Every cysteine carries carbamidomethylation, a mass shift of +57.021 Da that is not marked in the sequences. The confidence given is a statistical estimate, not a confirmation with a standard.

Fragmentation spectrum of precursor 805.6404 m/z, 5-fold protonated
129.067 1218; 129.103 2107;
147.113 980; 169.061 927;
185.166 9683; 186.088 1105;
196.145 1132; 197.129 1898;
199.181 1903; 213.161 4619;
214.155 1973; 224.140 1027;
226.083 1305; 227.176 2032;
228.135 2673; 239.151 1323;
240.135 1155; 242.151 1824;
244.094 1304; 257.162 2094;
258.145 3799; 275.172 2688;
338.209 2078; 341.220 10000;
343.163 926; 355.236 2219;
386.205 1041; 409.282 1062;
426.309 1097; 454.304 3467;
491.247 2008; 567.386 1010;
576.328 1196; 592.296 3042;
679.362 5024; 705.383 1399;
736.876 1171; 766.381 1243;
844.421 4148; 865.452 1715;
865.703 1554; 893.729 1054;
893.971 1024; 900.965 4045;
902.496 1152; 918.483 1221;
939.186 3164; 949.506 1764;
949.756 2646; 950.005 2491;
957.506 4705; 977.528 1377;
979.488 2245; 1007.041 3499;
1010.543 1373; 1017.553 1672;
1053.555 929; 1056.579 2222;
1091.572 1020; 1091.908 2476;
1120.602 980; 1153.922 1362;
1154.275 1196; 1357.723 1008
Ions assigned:
147.113  y1 +K
275.172  y2 +Q
491.247  y4 +SE
592.296  y5 +T
705.383  y6 +L
1357.723  y11
679.362  y11^2+
736.876  y12^2+ +D
844.421  y14^2+ +SQ
900.965  y15^2+ +L
957.506  y16^2+ +I
1007.041  y17^2+ +V
1056.579  y18^2+ +V
1120.602  y19^2+ +Q
939.186  y23^3+
977.528  y24^3+ +D
1010.543  y25^3+ +V
1053.555  y26^3+ +E
1091.572  y27^3+ +N
213.161  b2 +IV
341.220  b3 +Q
454.304  b4 +L
567.386  b5 +L
129.103  y1-H2O
257.162  y2-H2O
258.145  y2-NH3
386.205  y3-H2O
185.166  a2
426.309  a4
186.088  internal GQ
199.181  internal LL-CO
214.155  internal QL-CO
226.083  internal NE-H2O
227.176  internal LL
228.135  internal VQ
242.151  internal QL
244.094  internal NE
343.163  internal NEV
355.236  internal QLL
576.328  internal YRQK
1091.908  y27^3+ iso1
ID: IVQLLGQNEVDYRQKQVVILSQDSFYRVLTSEQK [99%]
Mods: none
Chemical formula: C179H291N49O56
Calculated monoisotopic mass: 4023.1429 Da
Intensity explained: 75%
Source protein: Uridine-cytidine kinase 2 (UCK2, Q9BZX2)
Position in protein: 40-73
Organism: Homo sapiens
Residues the ladder does not order: I1-V2, G6-Q7, Y12-K15, S21-Q22, S24-V28, S31-E32

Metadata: The sample was sourced from Homo sapiens. Proteins were cut into peptides with trypsin. The fragments were produced by HCD.